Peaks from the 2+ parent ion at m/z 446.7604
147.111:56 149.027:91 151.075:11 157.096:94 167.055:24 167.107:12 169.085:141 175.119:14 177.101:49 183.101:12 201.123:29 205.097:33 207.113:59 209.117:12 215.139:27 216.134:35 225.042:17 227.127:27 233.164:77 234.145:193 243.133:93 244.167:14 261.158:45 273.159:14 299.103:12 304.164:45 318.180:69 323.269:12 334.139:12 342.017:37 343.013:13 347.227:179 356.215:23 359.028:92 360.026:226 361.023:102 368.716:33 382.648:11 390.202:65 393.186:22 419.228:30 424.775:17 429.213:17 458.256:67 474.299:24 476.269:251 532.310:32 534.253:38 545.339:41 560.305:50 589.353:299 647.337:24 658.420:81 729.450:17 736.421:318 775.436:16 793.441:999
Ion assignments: y7 at 793.441, y6 at 736.421, y5 at 589.353, y4 at 476.269, y2 at 234.145, y3 at 347.227, b2 at 157.096, LE internal at 243.133, FL-CO internal at 233.164, GFL internal at 318.180, y4-H2O at 458.256, FLE internal at 390.202, y1 at 147.111, GF-CO internal at 177.101, FL internal at 261.158, b3 at 304.164, y2-H2O at 216.134, y6++ at 368.716, GF internal at 205.097, IS internal at 201.123, LE-CO internal at 215.139, LEI internal at 356.215, y7-H2O at 775.436
Top candidate: VGFLEISK
Confidence: 99%
Not ruled out: nothing close
Calculated mass: 891.5066 Da
Mass error: -0.4 ppm
Share of listed intensity explained: 69%
Bond coverage: 7 of 7
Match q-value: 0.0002
Neutral mass: 891.506 Da
Residues whose order the peaks leave open: none

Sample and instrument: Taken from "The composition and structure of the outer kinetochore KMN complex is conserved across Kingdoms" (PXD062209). The sample was prepared from Arabidopsis thaliana. The sample: material: cell suspension culture; extract: GSrhino affinity purification, on-bead digest. Digestion protease: trypsin. For these measurements the instrument was Q Exactive.